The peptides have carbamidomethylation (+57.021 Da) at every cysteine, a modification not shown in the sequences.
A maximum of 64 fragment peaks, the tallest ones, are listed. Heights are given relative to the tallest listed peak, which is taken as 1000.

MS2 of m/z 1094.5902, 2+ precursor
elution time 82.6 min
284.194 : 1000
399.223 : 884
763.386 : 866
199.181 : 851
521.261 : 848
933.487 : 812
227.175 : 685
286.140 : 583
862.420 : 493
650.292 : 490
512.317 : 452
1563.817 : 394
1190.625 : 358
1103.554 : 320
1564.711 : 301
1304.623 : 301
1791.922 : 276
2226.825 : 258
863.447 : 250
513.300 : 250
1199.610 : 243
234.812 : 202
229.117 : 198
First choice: IIGIDLGTTNSAVAVLEGTESK (0.90)
Elemental formula: C94H162N24O35 | Calculated mass: 2187.1634 Da | Explained intensity: 77% | Bond coverage: 10 of 21 | Precursor neutral mass: 2187.166 Da
Fragment annotation: a2 = 199.181, b2 = 227.175, internal ID = 229.117, b3 = 284.194, internal GID = 286.140, internal IGID = 399.223, b5 = 512.317, y5 = 521.261, y6 = 650.292, y7 = 763.386, y9 = 933.487, y12 = 1190.625, y16 = 1563.817, y18 = 1791.922

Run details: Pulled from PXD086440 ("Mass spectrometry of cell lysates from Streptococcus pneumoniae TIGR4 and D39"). Species in the dataset: Streptococcus pneumoniae TIGR4 and Streptococcus pneumoniae D39. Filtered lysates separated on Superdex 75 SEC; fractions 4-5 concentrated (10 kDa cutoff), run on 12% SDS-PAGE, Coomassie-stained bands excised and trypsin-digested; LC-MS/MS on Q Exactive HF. Sample details: strain: TIGR4; genotype: wild type; material: cell lysate; extract: size-exclusion fractions 4-5, >10 kDa, SDS-PAGE band. The digesting enzyme was trypsin. Tandem mass spectra were obtained on Q Exactive HF.